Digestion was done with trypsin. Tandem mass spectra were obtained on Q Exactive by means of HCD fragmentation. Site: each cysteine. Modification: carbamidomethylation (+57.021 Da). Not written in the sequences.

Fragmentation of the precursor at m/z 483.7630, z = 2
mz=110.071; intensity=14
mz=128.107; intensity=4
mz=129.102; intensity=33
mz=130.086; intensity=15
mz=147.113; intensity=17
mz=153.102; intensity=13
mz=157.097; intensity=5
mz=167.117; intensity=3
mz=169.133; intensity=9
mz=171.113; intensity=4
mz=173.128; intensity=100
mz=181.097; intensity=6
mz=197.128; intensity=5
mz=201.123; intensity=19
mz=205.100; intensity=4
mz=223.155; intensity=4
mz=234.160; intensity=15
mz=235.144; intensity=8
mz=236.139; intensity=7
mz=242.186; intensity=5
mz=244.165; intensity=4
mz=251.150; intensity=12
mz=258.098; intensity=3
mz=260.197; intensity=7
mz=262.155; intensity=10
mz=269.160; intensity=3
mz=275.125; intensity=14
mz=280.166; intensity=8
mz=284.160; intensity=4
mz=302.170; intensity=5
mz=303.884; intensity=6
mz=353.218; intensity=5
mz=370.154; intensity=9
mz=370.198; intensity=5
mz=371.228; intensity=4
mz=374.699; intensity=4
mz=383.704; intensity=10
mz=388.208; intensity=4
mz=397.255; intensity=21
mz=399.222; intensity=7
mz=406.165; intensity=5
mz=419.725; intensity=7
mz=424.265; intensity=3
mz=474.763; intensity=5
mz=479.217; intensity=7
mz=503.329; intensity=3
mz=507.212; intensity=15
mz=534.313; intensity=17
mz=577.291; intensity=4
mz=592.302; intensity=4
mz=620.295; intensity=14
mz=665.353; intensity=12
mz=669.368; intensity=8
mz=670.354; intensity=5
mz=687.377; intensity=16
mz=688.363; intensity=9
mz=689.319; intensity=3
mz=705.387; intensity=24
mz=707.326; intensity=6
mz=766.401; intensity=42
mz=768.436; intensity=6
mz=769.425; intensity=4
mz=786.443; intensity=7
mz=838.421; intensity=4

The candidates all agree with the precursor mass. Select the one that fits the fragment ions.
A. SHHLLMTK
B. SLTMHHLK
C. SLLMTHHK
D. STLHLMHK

B, sequence SLTMHHLK. Matched b and y ions stand at 1 for A, 10 for B, 4 for C and 3 for D.

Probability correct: 0.99
Peak labels: 173.128 -> a2, 766.401 -> y6, 129.102 -> y1-H2O, 397.255 -> y3, 201.123 -> b2, 147.113 -> y1, 534.313 -> y4, 507.212 -> int TMHH, 130.086 -> y1-NH3, 275.125 -> int HH, 110.071 -> immonium H, 251.150 -> int HL, 665.353 -> y5, 383.704 -> y6++, 370.154 -> int TMH, 260.197 -> y2, 707.326 -> b6, 406.165 -> int MHH, 302.170 -> b3, 242.186 -> y2-H2O, 388.208 -> int HHL, 284.160 -> b3-H2O, 374.699 -> y6-H2O++, 223.155 -> int HL-CO, 689.319 -> b6-H2O